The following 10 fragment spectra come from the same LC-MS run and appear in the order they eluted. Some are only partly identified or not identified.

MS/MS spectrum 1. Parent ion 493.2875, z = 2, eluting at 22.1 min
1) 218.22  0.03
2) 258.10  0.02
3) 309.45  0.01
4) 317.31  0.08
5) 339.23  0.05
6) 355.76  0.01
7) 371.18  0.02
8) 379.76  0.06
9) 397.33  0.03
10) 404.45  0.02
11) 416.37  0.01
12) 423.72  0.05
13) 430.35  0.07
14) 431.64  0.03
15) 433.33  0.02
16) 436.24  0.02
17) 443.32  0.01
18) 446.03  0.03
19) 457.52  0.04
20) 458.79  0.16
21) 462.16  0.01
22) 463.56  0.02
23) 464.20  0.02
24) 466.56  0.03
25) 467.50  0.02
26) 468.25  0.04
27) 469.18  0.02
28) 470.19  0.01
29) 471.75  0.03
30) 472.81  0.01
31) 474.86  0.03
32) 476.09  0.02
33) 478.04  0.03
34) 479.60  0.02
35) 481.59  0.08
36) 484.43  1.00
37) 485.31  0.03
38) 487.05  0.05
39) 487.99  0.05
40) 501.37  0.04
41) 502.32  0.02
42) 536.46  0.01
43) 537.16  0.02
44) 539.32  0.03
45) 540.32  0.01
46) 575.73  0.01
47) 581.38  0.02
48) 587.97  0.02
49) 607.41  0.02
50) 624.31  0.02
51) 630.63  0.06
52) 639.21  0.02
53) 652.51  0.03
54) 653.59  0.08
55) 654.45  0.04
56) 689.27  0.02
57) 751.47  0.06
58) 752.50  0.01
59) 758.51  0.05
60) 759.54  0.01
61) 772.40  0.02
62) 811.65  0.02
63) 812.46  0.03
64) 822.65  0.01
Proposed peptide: QVQEALVAK
Estimated probability: 0.95
Runners-up: none close
Formula: C43H76N12O14
Theoretical neutral mass: 984.5604 Da
Share of listed intensity explained: 52%
Identified fragments:
- 218.22: y2
- 317.31: y3
- 339.23: b3-NH3
- 379.76: y7²⁺
- 430.35: y4
- 468.25: b4-NH3
- 469.18: b4-NH3 M+1
- 484.43: p-H2O²⁺
- 501.37: y5
- 539.32: b5-NH3
- 540.32: b5-NH3 M+1
- 751.47: b7-NH3
- 752.50: b7-NH3 M+1
- 758.51: y7
- 759.54: y7 M+1

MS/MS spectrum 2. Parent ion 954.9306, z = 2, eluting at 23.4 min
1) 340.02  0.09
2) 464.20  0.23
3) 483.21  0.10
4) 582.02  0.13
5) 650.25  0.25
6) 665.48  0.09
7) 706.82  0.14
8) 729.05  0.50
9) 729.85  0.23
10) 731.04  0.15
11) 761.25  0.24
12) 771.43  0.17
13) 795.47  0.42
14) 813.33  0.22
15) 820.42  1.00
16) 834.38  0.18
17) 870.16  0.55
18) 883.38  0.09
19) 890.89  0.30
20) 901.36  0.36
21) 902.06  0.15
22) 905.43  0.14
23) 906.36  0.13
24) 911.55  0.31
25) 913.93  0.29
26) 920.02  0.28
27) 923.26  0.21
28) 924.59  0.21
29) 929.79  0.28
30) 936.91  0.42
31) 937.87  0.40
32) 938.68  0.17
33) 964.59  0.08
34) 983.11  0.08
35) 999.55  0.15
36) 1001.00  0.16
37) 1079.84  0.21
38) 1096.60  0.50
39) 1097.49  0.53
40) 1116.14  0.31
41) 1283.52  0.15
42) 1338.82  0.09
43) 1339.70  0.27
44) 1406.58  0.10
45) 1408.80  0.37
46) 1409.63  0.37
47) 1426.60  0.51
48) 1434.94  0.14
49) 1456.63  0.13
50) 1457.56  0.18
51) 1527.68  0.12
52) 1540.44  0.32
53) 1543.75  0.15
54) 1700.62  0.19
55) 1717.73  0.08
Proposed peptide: no peptide assigned

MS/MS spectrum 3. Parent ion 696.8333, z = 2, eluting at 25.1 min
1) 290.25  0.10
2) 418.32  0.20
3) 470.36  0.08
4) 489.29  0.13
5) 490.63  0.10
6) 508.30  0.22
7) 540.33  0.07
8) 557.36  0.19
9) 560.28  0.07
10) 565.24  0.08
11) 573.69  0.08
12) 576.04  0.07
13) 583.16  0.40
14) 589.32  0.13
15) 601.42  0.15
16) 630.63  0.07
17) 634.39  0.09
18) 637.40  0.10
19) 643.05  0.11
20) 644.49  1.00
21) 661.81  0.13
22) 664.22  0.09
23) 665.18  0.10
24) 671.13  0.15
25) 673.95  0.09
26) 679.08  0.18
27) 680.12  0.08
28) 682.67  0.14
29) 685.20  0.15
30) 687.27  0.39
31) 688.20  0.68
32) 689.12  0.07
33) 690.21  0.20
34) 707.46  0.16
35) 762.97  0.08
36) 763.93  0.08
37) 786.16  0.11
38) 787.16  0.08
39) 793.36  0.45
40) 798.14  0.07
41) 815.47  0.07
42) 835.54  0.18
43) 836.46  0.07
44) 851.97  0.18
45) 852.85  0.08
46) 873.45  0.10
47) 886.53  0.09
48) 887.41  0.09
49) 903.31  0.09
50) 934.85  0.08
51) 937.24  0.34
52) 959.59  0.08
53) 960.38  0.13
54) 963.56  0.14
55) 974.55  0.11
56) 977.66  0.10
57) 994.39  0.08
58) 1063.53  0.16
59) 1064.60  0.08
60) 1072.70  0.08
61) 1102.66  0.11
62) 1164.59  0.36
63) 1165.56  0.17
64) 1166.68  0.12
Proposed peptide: no reliable match

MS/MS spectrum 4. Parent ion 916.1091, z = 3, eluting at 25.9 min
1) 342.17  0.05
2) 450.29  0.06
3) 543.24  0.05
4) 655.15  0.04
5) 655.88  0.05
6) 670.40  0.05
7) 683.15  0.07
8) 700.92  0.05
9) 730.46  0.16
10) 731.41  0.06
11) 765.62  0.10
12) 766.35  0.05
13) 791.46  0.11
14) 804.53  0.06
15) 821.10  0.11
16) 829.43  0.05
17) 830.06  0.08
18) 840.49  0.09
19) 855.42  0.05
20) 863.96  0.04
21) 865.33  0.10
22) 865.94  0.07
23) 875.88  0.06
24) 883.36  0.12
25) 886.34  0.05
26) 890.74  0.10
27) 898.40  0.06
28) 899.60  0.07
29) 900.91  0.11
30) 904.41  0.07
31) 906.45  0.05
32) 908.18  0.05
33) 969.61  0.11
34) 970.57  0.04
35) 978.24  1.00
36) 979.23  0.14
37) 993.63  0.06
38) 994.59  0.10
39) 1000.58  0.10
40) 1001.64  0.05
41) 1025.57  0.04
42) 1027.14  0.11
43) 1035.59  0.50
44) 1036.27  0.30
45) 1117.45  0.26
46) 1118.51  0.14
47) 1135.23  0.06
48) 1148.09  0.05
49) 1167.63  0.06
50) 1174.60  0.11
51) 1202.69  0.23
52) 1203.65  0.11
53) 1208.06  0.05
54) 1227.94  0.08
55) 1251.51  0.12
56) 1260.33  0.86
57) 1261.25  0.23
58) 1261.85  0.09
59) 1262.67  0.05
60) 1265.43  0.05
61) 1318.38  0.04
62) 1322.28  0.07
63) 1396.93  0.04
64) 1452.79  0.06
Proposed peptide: not identified

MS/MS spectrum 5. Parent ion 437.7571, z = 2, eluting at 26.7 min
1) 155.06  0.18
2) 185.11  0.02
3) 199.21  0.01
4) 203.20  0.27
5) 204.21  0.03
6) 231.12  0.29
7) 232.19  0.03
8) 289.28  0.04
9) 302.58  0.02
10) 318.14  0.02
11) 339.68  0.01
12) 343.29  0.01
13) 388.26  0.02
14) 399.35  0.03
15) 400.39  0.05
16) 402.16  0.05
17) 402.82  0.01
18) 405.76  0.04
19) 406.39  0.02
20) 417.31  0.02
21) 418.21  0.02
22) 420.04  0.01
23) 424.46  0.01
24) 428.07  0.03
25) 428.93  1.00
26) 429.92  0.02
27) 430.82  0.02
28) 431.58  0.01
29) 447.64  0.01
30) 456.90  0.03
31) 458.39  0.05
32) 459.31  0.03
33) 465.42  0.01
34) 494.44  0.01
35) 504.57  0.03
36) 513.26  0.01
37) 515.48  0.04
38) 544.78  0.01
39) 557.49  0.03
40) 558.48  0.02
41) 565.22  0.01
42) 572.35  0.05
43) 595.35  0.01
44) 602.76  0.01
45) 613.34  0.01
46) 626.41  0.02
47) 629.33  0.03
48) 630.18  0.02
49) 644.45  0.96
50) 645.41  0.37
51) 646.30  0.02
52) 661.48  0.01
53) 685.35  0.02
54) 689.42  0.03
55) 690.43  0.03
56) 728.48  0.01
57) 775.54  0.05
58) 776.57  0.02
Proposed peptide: VMSVPTLK
Estimated probability: 0.80
Runners-up: none close
Identified fragments:
- 203.20: a2
- 231.12: b2
- 318.14: b3
- 399.35: b4-H2O
- 428.93: p-H2O²⁺
- 458.39: y4
- 557.49: y5
- 644.45: y6
- 645.41: y6 M+1
- 775.54: y7
- 776.57: y7 M+1

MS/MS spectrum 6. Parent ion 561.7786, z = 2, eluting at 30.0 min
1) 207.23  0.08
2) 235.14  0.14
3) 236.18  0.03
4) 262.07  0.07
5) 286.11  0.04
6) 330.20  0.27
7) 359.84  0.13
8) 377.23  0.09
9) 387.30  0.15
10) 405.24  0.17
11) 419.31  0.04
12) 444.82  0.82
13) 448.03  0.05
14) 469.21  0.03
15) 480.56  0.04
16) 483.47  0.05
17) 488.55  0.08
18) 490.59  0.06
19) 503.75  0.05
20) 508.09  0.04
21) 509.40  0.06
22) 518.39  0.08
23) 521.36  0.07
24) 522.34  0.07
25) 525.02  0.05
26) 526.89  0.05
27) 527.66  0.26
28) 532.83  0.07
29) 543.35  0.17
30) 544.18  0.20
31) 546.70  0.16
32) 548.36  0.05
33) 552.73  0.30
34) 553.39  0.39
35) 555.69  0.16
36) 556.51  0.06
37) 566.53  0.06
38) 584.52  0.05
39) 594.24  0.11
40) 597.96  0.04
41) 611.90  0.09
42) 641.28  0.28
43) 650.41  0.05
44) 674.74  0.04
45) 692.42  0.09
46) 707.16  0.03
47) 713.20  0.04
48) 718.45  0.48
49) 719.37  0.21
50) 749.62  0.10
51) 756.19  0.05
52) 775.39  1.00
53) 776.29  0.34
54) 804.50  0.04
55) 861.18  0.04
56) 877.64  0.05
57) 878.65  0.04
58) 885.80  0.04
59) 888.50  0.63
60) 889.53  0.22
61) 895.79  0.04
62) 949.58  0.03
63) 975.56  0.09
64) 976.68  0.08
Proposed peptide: FSIGPVEMDK
Estimated probability: 0.95
Runners-up: none close
Formula: C50H79N11O16S
Theoretical neutral mass: 1121.5427 Da
Share of listed intensity explained: 59%
Identified fragments:
- 207.23: a2
- 235.14: b2
- 262.07: y2
- 330.20: b3-H2O
- 359.84: y6²⁺
- 377.23: a4
- 387.30: b4-H2O
- 405.24: b4
- 444.82: y8²⁺
- 488.55: y9²⁺
- 552.73: p-H2O²⁺
- 718.45: y6
- 719.37: y6 M+1
- 775.39: y7
- 776.29: y7 M+1
- 888.50: y8
- 889.53: y8 M+1
- 975.56: y9

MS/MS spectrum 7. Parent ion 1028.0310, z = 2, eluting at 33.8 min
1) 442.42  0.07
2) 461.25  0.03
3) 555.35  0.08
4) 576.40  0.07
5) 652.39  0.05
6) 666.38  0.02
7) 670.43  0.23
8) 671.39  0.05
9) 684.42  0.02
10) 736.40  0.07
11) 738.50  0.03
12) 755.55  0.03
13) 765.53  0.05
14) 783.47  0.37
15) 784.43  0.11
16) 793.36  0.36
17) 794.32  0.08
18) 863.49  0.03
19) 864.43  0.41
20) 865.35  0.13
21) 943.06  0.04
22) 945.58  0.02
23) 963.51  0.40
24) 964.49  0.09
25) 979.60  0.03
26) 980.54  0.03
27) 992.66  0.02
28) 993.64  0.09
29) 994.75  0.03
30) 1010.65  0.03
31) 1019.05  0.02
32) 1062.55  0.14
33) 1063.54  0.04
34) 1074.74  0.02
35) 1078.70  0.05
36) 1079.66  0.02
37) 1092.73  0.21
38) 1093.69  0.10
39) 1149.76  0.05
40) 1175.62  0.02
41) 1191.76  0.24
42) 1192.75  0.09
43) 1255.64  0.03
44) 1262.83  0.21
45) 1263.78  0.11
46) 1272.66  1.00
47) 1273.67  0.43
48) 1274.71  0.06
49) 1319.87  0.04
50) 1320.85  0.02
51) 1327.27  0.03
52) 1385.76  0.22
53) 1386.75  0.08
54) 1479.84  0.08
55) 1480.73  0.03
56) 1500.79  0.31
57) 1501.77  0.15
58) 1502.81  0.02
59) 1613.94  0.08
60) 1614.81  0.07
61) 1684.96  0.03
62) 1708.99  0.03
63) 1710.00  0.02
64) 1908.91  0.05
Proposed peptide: unassigned

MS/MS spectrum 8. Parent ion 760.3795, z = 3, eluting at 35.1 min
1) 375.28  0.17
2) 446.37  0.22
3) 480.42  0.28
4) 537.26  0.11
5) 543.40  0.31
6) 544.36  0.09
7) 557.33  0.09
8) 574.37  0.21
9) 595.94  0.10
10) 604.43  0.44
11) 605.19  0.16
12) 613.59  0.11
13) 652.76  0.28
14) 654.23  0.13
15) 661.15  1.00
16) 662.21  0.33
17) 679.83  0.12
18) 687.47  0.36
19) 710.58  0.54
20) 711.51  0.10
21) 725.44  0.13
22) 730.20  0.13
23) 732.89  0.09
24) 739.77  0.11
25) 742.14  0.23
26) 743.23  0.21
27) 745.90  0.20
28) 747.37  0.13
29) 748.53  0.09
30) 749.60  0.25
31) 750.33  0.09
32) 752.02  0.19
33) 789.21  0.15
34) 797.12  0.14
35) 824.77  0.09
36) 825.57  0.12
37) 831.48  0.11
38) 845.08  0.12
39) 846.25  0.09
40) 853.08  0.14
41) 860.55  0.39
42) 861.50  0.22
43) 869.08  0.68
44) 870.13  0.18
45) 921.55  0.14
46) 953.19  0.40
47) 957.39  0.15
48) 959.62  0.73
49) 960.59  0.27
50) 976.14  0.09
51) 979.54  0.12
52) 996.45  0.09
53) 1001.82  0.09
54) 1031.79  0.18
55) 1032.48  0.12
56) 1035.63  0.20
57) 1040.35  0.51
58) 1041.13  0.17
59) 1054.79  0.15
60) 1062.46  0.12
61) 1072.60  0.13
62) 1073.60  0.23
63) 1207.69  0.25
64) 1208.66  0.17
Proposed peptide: not identified

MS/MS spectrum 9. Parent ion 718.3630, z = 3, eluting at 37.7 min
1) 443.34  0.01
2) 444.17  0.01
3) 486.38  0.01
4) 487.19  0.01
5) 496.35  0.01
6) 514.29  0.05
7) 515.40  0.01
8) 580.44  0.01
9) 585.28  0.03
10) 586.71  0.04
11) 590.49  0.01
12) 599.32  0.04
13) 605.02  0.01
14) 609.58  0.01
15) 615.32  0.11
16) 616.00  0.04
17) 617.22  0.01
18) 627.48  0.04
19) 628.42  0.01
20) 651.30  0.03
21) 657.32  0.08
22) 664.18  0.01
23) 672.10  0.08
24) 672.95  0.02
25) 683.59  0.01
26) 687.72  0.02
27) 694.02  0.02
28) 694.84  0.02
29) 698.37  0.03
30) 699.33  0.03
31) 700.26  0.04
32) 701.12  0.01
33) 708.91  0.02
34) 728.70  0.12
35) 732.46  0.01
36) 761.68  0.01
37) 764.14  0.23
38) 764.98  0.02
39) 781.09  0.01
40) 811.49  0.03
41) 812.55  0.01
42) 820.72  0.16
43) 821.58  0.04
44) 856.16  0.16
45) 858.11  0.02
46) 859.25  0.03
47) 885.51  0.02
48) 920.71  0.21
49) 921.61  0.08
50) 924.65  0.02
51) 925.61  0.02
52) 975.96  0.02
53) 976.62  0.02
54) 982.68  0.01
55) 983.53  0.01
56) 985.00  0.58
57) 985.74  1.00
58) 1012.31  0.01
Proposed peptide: none found

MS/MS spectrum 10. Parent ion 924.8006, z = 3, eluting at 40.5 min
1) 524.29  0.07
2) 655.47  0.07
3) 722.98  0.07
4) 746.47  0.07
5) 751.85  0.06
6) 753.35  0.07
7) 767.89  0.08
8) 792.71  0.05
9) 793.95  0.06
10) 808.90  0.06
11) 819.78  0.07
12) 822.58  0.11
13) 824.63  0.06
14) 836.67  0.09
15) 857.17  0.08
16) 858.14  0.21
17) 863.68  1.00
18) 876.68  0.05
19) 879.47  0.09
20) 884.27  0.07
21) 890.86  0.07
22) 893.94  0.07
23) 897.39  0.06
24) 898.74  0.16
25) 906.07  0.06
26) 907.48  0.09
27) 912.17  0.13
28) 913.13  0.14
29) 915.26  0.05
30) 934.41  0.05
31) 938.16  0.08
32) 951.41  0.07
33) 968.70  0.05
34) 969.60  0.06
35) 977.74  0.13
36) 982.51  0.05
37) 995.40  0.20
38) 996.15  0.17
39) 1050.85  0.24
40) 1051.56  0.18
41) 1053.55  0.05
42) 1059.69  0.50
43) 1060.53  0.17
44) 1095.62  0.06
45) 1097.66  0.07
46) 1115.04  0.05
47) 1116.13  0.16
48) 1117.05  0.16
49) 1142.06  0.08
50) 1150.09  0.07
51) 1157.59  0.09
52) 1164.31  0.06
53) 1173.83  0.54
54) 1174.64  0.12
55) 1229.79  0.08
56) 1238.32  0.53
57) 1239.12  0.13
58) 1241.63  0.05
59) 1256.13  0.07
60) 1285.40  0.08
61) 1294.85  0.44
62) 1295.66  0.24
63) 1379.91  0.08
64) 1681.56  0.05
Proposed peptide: not identified

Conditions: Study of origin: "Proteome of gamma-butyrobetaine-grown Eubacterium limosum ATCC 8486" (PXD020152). The sample originates from Eubacterium limosum. Recorded for this sample: strain: ATCC 8486; genome: CP019962.1; material: cells; treatment: gamma-butyrobetaine as growth substrate; dose: 50 mM; medium: defined anaerobic low salt medium. Digestion of the proteins employed trypsin. The data come from Orbitrap Fusion. Low-resolution MS/MS; allow 0.5 m/z on fragment masses.